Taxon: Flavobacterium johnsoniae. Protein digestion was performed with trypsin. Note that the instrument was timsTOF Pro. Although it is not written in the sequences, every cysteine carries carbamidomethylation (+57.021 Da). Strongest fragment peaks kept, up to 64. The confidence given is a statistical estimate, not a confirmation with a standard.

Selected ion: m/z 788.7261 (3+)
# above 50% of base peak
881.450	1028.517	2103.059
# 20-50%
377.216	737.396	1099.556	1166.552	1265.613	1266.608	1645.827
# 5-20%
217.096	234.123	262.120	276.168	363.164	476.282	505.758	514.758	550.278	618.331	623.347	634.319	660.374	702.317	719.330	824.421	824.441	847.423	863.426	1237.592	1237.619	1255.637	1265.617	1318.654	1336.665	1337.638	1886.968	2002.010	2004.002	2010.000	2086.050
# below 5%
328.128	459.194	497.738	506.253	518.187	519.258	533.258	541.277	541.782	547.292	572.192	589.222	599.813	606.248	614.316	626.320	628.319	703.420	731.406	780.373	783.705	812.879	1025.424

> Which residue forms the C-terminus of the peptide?
Arginine (R).

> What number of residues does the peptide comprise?
It contains 22 residues.

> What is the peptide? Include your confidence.
NFTDGALKDFGVAFGSNFVTTR (99%)

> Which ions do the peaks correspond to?
| m/z | ion |
|---|---|
| 234.123 | a2 |
| 262.120 | b2 |
| 276.168 | y2 |
| 363.164 | b3 |
| 377.216 | y3 |
| 476.282 | y4 |
| 505.758 | y9-H2O++ |
| 506.253 | y9-NH3++ |
| 514.758 | y9++ |
| 518.187 | b5-NH3 |
| 541.277 | y10-H2O++ |
| 541.782 | y10-H2O++ isotope |
| 550.278 | y10++ |
| 589.222 | b6-NH3 |
| 599.813 | y11++ |
| 606.248 | b6 |
| 623.347 | y5 |
| 628.319 | y12++ |
| 702.317 | b7-NH3 |
| 719.330 | b7 |
| 737.396 | y6 |
| 824.421 | y7 |
| 847.423 | b8 |
| 863.426 | y8-H2O |
| 881.450 | y8 |
| 1028.517 | y9 |
| 1099.556 | y10 |
| 1166.552 | b11 |
| 1237.619 | y12-H2O |
| 1255.637 | y12 |
| 1265.617 | b12 |
| 1318.654 | b13-H2O |
| 1336.665 | b13 |
| 1645.827 | y15 |
| 1886.968 | y18 |
| 2002.010 | y19 |
| 2086.050 | y20-NH3 |
| 2103.059 | y20 |

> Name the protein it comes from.
Iron complex outermembrane recepter protein (SAMN05444388_11214, A0A1M5TRN1), residues 726 to 747.

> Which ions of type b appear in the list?
b2, b3, b6, b7, b8, b11, b12 and b13.